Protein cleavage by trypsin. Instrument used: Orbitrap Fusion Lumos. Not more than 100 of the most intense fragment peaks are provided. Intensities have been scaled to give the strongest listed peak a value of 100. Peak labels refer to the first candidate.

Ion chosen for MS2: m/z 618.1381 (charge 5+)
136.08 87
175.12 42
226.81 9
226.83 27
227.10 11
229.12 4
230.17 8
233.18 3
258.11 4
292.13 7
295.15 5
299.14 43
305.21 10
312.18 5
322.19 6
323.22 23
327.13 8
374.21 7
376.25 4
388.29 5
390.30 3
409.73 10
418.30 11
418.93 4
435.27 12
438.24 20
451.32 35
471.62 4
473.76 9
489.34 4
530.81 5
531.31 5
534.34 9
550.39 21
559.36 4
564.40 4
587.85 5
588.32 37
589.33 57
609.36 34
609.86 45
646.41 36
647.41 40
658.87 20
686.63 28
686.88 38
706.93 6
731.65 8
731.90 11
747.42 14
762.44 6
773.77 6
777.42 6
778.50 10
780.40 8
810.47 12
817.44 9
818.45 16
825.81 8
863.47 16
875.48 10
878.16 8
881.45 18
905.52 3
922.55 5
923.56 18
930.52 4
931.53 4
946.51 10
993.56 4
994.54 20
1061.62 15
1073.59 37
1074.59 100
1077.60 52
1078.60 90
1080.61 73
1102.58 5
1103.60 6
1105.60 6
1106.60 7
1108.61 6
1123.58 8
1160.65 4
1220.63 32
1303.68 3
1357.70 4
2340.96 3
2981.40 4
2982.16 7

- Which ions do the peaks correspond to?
  - y1, 175.12
- y2, 322.19
- y3, 435.27
- y4, 534.34
- y6, 780.40
- y7, 881.45
- y8, 994.54
- y9, 1123.58
- y10, 1220.63
- y11, 1357.70
- y14^2, 993.56
- b14^2, 1103.60
- imm Y, 136.08
- intact tag, 305.21

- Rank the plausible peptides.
  - [TMTpro]-YYQGTPSPVK[TMTpro]HPELTDMVIFR, high
Likely also present: [TMTpro]-ALEEAGAEVEVK[TMTpro] [z=3] - y1 451.32, b2 489.34, y2 550.39, b4 747.42, y4 778.50, b5 818.45, b6 875.48, b7 946.51